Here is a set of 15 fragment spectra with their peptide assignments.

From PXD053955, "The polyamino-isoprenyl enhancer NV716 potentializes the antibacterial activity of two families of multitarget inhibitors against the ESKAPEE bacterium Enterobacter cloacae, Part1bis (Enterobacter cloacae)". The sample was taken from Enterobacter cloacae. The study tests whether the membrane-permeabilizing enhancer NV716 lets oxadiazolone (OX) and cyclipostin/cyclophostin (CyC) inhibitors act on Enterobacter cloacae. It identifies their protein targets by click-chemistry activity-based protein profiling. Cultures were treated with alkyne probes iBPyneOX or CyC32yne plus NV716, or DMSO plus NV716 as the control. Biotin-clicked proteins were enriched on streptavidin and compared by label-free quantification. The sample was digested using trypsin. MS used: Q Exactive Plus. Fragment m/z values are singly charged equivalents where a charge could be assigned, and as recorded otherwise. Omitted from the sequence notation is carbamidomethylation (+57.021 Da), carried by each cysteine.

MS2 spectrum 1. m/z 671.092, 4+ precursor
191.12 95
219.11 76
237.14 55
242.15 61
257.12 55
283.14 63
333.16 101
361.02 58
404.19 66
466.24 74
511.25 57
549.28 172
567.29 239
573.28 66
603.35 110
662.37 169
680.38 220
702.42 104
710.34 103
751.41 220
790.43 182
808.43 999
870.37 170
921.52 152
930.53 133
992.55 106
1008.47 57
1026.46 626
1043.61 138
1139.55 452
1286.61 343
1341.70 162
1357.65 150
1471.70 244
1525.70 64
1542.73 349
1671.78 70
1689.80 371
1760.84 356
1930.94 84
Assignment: VHSAATIAGIAFANAFLGVCHSMAHK (prob. 98%)
Fragment annotation:
573.28  y5
710.34  y6
870.37  y7
1026.46  y9
1139.55  y10
1286.61  y11
1357.65  y12
1471.70  y13
1542.73  y14
1689.80  y15
1760.84  y16
1930.94  y18
237.14  b2
466.24  b5
567.29  b6
680.38  b7
751.41  b8
808.43  b9
921.52  b10
992.55  b11
1525.70  y14-NH3
1671.78  y15-H2O
549.28  b6-H2O
662.37  b7-H2O
790.43  b9-H2O
191.12  internal AF-CO
219.11  internal AF
242.15  internal IAG
257.12  internal ANA
333.16  internal FAN
404.19  internal AFAN

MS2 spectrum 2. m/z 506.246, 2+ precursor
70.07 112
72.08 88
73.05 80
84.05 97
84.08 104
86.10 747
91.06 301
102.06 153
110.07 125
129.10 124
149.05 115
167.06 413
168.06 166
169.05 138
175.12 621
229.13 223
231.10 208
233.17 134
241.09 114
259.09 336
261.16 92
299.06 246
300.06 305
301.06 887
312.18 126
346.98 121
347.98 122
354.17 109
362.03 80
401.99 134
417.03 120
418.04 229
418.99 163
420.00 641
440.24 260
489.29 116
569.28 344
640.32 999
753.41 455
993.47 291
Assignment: EEIAEQHR (prob. 99%)
Fragment annotation:
175.12  y1
312.18  y2
440.24  y3
569.28  y4
640.32  y5
753.41  y6
259.09  b2
241.09  b2-H2O
354.17  b3-H2O
102.06  a1
231.10  a2
84.05  imm(E-H2O)
86.10  imm(L/I)
110.07  imm(H)

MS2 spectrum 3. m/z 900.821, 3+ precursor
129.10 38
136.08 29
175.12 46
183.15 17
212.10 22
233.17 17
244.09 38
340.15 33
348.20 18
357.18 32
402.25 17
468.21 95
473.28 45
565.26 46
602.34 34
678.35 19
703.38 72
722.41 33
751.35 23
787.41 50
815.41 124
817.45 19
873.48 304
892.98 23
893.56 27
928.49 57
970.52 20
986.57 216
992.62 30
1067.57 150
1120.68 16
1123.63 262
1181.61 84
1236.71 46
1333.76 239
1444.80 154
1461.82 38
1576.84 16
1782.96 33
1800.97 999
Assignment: KPAAVILEAVQGEGGVNPAPAEWLQR (prob. 90%)
Fragment annotation:
175.12  y1
970.52  y8
1067.57  y9
1181.61  y10
893.56  b9
992.62  b10
1120.68  b11
817.45  b17 2+
892.98  b19-NH3 2+

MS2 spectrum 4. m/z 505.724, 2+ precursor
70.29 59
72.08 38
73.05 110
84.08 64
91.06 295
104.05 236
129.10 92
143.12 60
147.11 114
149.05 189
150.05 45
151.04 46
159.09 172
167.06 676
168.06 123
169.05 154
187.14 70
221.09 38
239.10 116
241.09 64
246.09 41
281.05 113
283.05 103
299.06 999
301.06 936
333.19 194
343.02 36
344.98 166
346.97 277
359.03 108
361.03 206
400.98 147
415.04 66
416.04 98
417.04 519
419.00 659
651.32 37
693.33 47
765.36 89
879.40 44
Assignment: MNNGMNTTK (prob. 90%)
Fragment annotation:
147.11  y1
651.32  y6
765.36  y7
879.40  y8
246.09  b2
129.10  y1-H2O
84.08  imm(K-NH3)
104.05  imm(M)

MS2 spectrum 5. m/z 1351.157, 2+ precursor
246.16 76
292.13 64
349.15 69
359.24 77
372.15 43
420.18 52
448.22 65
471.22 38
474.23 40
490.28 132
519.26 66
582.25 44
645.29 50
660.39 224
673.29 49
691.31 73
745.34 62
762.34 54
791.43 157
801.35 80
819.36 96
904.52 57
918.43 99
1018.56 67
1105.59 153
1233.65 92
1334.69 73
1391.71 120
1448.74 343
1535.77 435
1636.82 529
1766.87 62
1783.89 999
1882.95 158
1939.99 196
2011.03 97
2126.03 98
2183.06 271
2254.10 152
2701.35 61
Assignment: VGYQAGDAGVFTSGGTQSNLMGLMLAR (prob. 99%)
Fragment annotation:
246.16  y2
359.24  y3
490.28  y4
660.39  y6
791.43  y7
1018.56  y9
1105.59  y10
1233.65  y11
1334.69  y12
1391.71  y13
1448.74  y14
1535.77  y15
1636.82  y16
1783.89  y17
1882.95  y18
1939.99  y19
2011.03  y20
2126.03  y21
2183.06  y22
2254.10  y23
448.22  b4
519.26  b5
691.31  b7
762.34  b8
819.36  b9
918.43  b10
1766.87  y17-NH3
673.29  b7-H2O
801.35  b9-H2O
292.13  internal YQ
349.15  internal GYQ
372.15  internal QAGD

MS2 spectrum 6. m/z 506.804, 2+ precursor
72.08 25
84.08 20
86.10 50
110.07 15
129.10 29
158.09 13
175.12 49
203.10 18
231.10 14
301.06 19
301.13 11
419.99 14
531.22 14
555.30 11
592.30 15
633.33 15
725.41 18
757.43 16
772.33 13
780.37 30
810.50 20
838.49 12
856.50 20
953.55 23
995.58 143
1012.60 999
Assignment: RVGNQLGLR (prob. 90%)
Fragment annotation:
175.12  y1
757.43  y7
856.50  y8
555.30  b5
725.41  b7
838.49  b8
158.09  y1-NH3
810.50  a8
1012.60  prec
72.08  imm(V)
86.10  imm(L/I)

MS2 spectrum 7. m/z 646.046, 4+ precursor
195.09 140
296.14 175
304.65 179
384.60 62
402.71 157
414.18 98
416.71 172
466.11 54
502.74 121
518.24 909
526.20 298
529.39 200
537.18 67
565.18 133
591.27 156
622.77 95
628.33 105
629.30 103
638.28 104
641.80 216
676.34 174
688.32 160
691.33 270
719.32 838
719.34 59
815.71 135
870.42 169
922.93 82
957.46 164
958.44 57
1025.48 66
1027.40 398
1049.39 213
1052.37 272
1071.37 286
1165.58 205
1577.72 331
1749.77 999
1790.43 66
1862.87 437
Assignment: HGTTHGQIGDTTGHSHSGHGQSTQR (prob. 90%)
Fragment annotation:
676.34  y6
870.42  y8
957.46  y9
688.32  y13 2+
1577.72  y15
1749.77  y17
1862.87  y18
195.09  b2
296.14  b3
591.27  b6
719.32  b7
416.71  b8 2+
502.74  b10 2+
922.93  y18-H2O 2+
691.33  a7
641.80  prec-NH3 4+

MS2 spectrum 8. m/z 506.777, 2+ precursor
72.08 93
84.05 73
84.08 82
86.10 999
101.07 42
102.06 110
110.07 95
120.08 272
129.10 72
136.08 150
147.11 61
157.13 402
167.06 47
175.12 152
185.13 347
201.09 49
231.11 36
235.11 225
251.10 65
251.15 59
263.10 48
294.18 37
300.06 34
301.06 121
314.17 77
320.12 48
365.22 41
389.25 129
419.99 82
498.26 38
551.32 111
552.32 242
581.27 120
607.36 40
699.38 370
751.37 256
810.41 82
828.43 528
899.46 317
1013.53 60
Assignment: LAEFYLTR (prob. 99%)
Fragment annotation:
175.12  y1
389.25  y3
552.32  y4
699.38  y5
828.43  y6
899.46  y7
185.13  b2
314.17  b3
810.41  y6-H2O
157.13  a2
498.26  prec-NH3 2+
201.09  internal AE
84.05  imm(E-H2O)
86.10  imm(L/I)
102.06  imm(E)
120.08  imm(F)
136.08  imm(Y)

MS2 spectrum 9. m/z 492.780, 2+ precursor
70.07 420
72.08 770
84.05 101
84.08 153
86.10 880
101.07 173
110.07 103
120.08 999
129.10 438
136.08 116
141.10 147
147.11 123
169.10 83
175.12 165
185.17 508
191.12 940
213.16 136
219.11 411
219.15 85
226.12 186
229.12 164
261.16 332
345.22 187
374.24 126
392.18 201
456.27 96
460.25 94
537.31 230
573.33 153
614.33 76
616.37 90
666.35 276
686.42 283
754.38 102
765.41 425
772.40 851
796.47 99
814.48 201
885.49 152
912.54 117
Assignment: VLGTLYYR (prob. 95%)
Fragment annotation:
175.12  y1
614.33  y4
772.40  y6
885.49  y7
213.16  b2
754.38  y6-H2O
185.17  a2
72.08  imm(V)
86.10  imm(L/I)
136.08  imm(Y)

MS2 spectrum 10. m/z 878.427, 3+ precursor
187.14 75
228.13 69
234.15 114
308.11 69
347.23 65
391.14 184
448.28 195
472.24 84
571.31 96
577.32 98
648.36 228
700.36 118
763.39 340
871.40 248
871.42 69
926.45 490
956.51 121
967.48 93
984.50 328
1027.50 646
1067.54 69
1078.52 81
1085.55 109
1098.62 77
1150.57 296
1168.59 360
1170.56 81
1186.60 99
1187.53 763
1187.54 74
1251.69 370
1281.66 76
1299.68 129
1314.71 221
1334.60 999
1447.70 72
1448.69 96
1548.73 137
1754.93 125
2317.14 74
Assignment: VEKDVEGNITTIFCTYDAETLSK (prob. 99%)
Fragment annotation:
234.15  y2
347.23  y3
448.28  y4
577.32  y5
648.36  y6
763.39  y7
926.45  y8
1027.50  y9
1187.53  y10
1334.60  y11
1548.73  y13
472.24  b4
571.31  b5
700.36  b6
871.42  b8
984.50  b9
1085.55  b10
1186.60  b11
1299.68  b12
1067.54  b10-H2O
1168.59  b11-H2O
1281.66  b12-H2O
956.51  a9
228.13  internal NI
308.11  internal FC

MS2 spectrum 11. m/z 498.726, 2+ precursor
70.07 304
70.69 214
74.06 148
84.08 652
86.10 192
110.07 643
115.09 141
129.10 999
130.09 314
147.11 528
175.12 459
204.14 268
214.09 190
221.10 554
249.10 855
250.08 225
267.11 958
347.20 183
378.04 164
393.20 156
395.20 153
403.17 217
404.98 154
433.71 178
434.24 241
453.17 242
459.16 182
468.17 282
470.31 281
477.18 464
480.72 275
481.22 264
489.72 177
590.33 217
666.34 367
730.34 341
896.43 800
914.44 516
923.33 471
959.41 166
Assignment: EHTAYTM(ox)K (prob. 90%)
Fragment annotation:
147.11  y1
395.20  y3
730.34  y6
267.11  b2
129.10  y1-H2O
130.09  y1-NH3
666.34  y6-CH4SO
249.10  b2-H2O
489.72  prec-H2O 2+
74.06  imm(T)
84.08  imm(K-NH3)
110.07  imm(H)

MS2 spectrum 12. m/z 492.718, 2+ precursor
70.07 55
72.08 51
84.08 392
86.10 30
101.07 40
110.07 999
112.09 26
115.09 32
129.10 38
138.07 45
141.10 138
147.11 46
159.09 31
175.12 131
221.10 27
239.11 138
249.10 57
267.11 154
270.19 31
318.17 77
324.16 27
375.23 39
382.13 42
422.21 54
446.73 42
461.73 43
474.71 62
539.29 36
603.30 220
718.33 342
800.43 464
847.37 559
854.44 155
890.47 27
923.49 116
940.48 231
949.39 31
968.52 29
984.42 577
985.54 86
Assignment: HEDQNWR (prob. 95%)
Fragment annotation:
175.12  y1
603.30  y4
718.33  y5
847.37  y6
267.11  b2
382.13  b3
249.10  b2-H2O
239.11  a2
101.07  imm(Q)
110.07  imm(H)
112.09  imm(R-NH3)
159.09  imm(W)

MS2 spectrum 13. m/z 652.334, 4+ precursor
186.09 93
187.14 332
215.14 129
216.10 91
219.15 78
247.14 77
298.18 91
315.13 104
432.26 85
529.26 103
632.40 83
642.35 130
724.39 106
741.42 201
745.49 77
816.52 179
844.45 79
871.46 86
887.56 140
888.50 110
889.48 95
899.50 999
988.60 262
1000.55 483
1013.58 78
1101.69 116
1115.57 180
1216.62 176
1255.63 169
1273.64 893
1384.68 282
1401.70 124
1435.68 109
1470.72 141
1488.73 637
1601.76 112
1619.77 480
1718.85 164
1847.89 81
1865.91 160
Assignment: TLNAEIVFVMSQGTDTPEQLKER (prob. 99%)
Fragment annotation:
432.26  y3
899.50  y7
1000.55  y8
1115.57  y9
1216.62  y10
1273.64  y11
1401.70  y12
1488.73  y13
1619.77  y14
1718.85  y15
1865.91  y16
215.14  b2
529.26  b5
642.35  b6
741.42  b7
1255.63  y11-H2O
1384.68  y12-NH3
1470.72  y13-H2O
1601.76  y14-H2O
1847.89  y16-H2O
724.39  b7-NH3
871.46  b8-NH3
187.14  a2
186.09  internal NA
216.10  internal SQ
219.15  internal VF-CO
247.14  internal VF
315.13  internal NAE

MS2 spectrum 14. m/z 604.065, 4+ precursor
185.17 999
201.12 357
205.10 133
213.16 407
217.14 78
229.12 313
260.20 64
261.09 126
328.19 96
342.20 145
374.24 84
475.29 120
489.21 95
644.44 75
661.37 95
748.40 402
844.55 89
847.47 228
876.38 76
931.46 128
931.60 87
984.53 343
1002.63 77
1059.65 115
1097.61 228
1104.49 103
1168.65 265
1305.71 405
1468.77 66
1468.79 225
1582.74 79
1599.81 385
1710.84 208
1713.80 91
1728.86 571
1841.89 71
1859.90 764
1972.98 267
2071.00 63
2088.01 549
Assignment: IVIDIMEMYHALHVSWTNLK (prob. 99%)
Fragment annotation:
260.20  y2
374.24  y3
475.29  y4
661.37  y5
748.40  y6
847.47  y7
984.53  y8
1097.61  y9
1168.65  y10
1305.71  y11
1468.77  y12
1599.81  y13
1728.86  y14
1859.90  y15
1972.98  y16
2088.01  y17
213.16  b2
1710.84  y14-H2O
1841.89  y15-H2O
2071.00  y17-NH3
185.17  a2
201.12  internal ID-CO
229.12  internal ID
261.09  internal ME
328.19  internal VID
342.20  internal IDI
489.21  internal DIME

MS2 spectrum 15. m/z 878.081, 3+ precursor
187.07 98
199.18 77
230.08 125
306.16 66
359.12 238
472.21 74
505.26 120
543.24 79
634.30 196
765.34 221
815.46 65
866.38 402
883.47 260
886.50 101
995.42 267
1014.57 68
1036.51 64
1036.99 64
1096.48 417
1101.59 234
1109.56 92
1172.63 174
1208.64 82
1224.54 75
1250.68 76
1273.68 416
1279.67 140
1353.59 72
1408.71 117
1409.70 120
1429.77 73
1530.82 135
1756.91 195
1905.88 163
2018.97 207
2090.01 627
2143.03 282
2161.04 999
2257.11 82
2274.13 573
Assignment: DGGELAALRPEVAEQTETMEQAMR (prob. 99%)
Fragment annotation:
306.16  y2
505.26  y4
634.30  y5
765.34  y6
866.38  y7
995.42  y8
1096.48  y9
1224.54  y10
1353.59  y11
1905.88  y16
2018.97  y17
2090.01  y18
2161.04  y19
2274.13  y20
230.08  b3
359.12  b4
472.21  b5
543.24  b6
883.47  b9
1109.56  b11
1208.64  b12
1279.67  b13
1408.71  b14
1036.51  y18-H2O 2+
1036.99  y18-NH3 2+
2143.03  y19-H2O
2257.11  y20-NH3
187.07  internal GE